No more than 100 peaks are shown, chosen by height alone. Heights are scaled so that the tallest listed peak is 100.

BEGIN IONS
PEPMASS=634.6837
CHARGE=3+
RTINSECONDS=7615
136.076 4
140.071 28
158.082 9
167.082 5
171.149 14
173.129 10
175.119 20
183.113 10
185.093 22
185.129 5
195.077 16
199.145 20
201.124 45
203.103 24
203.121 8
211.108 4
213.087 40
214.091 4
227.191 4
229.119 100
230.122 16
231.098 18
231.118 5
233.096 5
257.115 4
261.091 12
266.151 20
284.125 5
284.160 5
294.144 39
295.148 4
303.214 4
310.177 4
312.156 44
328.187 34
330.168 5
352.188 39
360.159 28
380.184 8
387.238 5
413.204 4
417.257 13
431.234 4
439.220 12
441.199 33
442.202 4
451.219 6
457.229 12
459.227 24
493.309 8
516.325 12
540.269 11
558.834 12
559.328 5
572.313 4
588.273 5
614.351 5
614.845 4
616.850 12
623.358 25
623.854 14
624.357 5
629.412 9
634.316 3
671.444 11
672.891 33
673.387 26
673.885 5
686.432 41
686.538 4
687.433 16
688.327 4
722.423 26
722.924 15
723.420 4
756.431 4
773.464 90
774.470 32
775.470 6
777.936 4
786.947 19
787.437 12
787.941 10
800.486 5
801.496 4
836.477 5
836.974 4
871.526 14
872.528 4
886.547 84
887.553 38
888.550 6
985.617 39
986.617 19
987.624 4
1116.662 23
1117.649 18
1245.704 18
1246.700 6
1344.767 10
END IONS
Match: ETVEVVEMVLSGLVNKR
Confidence: high
Modifications: none | Share of listed intensity explained: 78% | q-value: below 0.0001 | Species: Paracoccus denitrificans
Peak assignments: internal VV-CO = 171.149 | internal TV-CO = 173.129 | y1 = 175.119 | internal TV-H2O = 183.113 | internal VV = 199.145 | internal TV = 201.124 | a2 = 203.103 | internal MV-CO = 203.121 | internal VE-H2O = 211.108 | b2-H2O = 213.087 | b2-H2O isotope = 214.091 | internal VE = 229.119 | internal VE isotope = 230.122 | b2 = 231.098 | internal MV = 231.118 | internal EM-CO = 233.096 | internal EM = 261.091 | y2 = 303.214 | internal VEV-H2O = 310.177 | b3-H2O = 312.156 | internal VEV = 328.187 | b3 = 330.168 | internal VEM = 360.159 | y7++ = 387.238 | y3 = 417.257 | internal MVLS = 431.234 | b4-H2O = 441.199 | b4-H2O isotope = 442.202 | internal EVVE = 457.229 | internal VVEM = 459.227 | y9++ = 493.309 | y4 = 516.325 | b5-H2O = 540.269 | y10++ = 558.834 | y11-H2O++ = 614.351 | y11-NH3++ = 614.845 | y11++ = 623.358 | y11++ isotope = 623.854 | y11++ 2nd isotope = 624.357 | y5 = 629.412 | y12++ = 672.891 | y12++ isotope = 673.387 | y12++ 2nd isotope = 673.885 | y6 = 686.432 | y6 isotope = 687.433 | y13++ = 722.423 | y13++ isotope = 722.924 | y13++ 2nd isotope = 723.420 | y7-NH3 = 756.431 | y7 = 773.464 | y7 isotope = 774.470 | y7 2nd isotope = 775.470 | y14-H2O++ = 777.936 | y14++ = 786.947 | y15++ = 836.477 | y15++ isotope = 836.974 | y8 = 886.547 | y8 isotope = 887.553 | y8 2nd isotope = 888.550 | y9 = 985.617 | y9 isotope = 986.617 | y9 2nd isotope = 987.624 | y10 = 1116.662 | y11 = 1245.704 | y11 isotope = 1246.700 | y12 = 1344.767

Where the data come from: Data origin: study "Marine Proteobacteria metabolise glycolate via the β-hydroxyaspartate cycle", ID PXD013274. Sampled organism(s): Paracoccus denitrificans PD1222. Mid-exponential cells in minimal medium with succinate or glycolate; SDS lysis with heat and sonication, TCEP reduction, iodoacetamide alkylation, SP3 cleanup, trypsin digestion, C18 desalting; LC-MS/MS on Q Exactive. Conditions of this sample: strain: PD1222; material: cells; time: mid-exponential phase; extract: SDS lysate, tryptic peptides (SP3). Digestion was done with trypsin. Measured on Q Exactive.